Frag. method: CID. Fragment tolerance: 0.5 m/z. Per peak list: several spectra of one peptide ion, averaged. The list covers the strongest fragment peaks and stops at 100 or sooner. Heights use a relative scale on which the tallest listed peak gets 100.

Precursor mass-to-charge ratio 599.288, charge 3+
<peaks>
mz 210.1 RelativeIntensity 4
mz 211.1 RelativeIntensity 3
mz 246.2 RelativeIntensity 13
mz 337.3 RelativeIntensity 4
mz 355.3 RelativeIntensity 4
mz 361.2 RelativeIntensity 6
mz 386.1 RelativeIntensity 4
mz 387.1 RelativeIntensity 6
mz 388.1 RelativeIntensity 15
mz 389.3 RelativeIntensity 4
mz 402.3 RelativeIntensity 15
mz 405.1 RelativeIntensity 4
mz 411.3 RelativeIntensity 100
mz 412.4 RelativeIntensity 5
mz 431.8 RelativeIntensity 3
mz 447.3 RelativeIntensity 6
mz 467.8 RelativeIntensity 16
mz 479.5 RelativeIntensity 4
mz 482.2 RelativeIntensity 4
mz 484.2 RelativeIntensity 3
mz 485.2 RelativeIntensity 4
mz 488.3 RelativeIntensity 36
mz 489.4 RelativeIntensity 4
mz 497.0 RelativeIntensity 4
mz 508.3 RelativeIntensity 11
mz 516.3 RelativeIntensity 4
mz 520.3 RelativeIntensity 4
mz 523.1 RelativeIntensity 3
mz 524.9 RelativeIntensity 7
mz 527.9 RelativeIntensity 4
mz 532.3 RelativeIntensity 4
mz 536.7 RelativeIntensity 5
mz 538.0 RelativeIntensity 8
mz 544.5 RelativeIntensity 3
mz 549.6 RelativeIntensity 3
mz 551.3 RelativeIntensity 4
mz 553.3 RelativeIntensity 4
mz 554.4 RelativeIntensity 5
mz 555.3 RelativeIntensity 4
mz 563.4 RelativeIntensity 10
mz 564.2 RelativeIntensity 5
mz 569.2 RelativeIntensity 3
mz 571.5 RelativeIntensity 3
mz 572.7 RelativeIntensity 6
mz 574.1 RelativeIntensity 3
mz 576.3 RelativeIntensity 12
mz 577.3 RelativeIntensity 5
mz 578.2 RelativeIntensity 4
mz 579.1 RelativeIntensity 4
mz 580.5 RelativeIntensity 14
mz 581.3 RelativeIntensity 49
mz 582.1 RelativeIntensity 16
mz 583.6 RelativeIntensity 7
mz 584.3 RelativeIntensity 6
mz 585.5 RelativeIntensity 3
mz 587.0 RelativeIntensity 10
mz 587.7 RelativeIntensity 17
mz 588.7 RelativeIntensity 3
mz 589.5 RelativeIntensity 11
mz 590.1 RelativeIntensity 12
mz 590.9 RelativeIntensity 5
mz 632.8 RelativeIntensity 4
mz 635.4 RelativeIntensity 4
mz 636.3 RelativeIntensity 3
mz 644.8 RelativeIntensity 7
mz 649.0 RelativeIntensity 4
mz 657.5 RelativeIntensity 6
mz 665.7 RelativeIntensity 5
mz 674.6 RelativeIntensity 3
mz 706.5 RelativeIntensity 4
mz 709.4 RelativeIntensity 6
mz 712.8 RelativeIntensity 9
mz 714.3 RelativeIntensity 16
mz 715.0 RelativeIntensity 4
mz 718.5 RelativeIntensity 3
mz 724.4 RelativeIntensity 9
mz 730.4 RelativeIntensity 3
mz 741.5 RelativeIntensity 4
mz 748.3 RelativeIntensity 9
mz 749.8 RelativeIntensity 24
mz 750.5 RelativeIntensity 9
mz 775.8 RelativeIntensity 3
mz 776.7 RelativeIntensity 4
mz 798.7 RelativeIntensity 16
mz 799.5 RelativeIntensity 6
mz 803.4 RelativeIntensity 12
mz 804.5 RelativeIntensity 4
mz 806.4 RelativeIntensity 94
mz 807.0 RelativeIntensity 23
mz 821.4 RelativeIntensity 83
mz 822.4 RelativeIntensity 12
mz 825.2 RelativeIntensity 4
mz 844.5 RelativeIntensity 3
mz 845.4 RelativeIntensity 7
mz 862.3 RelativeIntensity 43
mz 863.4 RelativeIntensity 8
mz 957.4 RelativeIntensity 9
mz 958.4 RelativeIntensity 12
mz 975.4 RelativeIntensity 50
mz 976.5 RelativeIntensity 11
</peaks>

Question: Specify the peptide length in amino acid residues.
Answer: 16 residues long.

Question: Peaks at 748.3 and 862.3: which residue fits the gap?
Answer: Measured gap 114.0 versus residue mass 114.0: a match to asparagine (N).

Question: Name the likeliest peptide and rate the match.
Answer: {"VGFSEDINLPESFDAR": "confident, 99%"}

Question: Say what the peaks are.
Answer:
411.3: y7++
821.4: y7
975.4: b9
581.3: y10++
862.3: b8
488.3: b9++
467.8: y8++
246.2: y2
803.4: y7-H2O
822.4: y7 M+1
508.3: y4
976.5: b9 M+1
748.3: b7
724.4: y6
863.4: b8 M+1
361.2: y3
804.5: y7-H2O M+1
520.3: b5
730.4: b7-H2O

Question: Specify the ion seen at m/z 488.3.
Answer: The m/z 488.3 peak is b9++, meaning the first 9 residues (VGFSEDINL), charge 2+.

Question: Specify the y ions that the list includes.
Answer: y2, y3, y4, y6, y7, y8 and y10.